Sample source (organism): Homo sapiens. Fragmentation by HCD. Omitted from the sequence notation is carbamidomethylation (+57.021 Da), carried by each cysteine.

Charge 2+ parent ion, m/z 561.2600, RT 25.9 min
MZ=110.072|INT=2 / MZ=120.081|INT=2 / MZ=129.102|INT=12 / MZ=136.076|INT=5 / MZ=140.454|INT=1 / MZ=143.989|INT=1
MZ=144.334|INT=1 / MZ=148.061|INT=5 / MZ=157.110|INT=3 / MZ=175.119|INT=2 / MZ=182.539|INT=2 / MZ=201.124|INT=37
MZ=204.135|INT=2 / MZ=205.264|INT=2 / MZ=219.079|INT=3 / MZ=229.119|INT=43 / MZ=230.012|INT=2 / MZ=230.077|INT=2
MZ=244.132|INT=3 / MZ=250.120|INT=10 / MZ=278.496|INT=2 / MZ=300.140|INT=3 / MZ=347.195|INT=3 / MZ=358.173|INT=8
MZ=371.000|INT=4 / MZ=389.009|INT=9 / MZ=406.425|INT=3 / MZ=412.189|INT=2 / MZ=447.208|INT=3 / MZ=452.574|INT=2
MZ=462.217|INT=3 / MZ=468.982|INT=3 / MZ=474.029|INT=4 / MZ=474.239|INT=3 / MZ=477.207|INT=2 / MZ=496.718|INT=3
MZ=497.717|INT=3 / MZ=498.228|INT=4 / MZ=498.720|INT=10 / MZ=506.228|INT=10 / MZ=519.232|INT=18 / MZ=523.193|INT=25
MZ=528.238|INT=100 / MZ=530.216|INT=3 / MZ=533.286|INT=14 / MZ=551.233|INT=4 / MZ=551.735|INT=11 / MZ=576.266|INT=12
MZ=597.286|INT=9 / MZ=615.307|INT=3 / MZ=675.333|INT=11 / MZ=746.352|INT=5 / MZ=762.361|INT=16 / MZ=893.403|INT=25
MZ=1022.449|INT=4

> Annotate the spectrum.
148.061 (y_1+) | 201.124 (a_2+) | 229.119 (b_2+) | 347.195 (y_3+) | 358.173 (internal NDK) | 447.208 (y_8++) | 462.217 (y_4+) | 576.266 (y_5+) | 675.333 (y_6+) | 762.361 (y_7+) | 893.403 (y_8+) | 1022.449 (y_9+)

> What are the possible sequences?
VEMSVNDKAE
Probability: 0.90
Could also be: n/a

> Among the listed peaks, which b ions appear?
b2.

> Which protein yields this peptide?
tRNA (guanine(27)-N(2))-dimethyltransferase (TRMT1L, Q7Z2T5), residues 717 to 726.

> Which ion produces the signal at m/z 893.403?
You are looking at y_8+ at m/z 893.403, which corresponds to the last 8 residues (MSVNDKAE), charge 1+.

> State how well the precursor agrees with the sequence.
Theory gives m/z 561.2608; the error is then -1.4 ppm.